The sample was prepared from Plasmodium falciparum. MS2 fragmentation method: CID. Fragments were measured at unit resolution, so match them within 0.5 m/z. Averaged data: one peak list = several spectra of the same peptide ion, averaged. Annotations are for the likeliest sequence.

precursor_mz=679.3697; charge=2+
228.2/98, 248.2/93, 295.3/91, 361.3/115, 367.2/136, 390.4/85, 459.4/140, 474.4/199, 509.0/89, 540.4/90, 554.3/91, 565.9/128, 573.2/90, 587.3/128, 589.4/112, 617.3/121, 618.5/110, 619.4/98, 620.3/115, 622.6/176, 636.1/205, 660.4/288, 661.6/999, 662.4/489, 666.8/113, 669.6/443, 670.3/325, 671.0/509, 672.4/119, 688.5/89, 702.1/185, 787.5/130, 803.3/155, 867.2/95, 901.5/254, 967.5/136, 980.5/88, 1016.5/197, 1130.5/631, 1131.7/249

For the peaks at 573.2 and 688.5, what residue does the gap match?
For a gap of 115.3, the match is aspartate (D), with residue mass 115.0.

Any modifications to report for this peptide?
Negative.

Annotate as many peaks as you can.
1130.5 -> y10+; 901.5 -> y8+; 1131.7 -> y10+ iso1; 474.4 -> y4+; 1016.5 -> y9+; 622.6 -> y11++; 787.5 -> y7+; 565.9 -> y10++; 361.3 -> y3+; 228.2 -> b2+; 248.2 -> y2+; 554.3 -> b5-NH3+; 573.2 -> y5+; 509.0 -> y9++; 688.5 -> y6+; 980.5 -> b9-NH3+

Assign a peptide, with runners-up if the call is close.
NLNDNVDVILTK, probability 0.99